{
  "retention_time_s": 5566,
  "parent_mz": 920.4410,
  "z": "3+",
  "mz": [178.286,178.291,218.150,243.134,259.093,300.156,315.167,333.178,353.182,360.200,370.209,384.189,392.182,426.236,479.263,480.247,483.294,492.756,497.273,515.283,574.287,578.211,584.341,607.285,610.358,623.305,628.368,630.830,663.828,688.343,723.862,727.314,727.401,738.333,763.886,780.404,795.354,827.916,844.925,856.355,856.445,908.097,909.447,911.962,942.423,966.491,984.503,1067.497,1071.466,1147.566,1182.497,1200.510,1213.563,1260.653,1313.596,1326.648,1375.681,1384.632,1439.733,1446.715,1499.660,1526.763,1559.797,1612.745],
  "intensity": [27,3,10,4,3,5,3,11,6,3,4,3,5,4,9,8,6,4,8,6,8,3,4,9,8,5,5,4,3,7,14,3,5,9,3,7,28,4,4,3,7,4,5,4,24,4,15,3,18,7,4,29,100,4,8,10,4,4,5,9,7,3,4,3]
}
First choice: QQILTE(+14.02)EQYLDALEEFGDE(+14.02)FDAK - 0.80 or QQILTEE(+14.02)QYLDALEEFGDE(+14.02)FDAK - 0.05
The fragments leave the site open.
From protein: DNA-directed RNA polymerase subunit beta' (rpoC, P0A8T8)
Peaks accounted for for the first candidate: 218.15 [y2 +AK] | 333.18 [y3 +D] | 480.25 [y4 +F] | 623.31 [y5 +E(+14.02)] | 738.33 [y6 +D] | 795.35 [y7 +G] | 942.42 [y8 +F] | 1071.47 [y9 +E] | 1200.51 [y10 +E] | 1313.60 [y11 +L] | 1384.63 [y12 +A] | 1499.66 [y13 +D] | 1612.75 [y14 +L] | 370.21 [b3 +QQI] | 483.29 [b4 +L] | 584.34 [b5 +T] | 727.40 [b6 +E(+14.02)] | 856.45 [b7 +E] | 984.50 [b8 +Q] | 1147.57 [b9 +Y] | 1260.65 [b10 +L] | 1375.68 [b11 +D] | 1446.72 [b12 +A] | 1559.80 [b13 +L] | 315.17 [y3-H2O] | 1182.50 [y10-H2O] | 353.18 [b3-NH3] | 966.49 [b8-H2O] | 243.13 [int(LE)] | 259.09 [int(EE)] | 300.16 [int(LDA)] | 392.18 [int(YLD)]

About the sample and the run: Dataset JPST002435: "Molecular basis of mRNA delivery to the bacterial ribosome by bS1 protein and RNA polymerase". The biological source of the sample is Escherichia coli. The protein sample was treated with trypsin for digestion. Spectra from Orbitrap Fusion Lumos, fragmentation method HCD.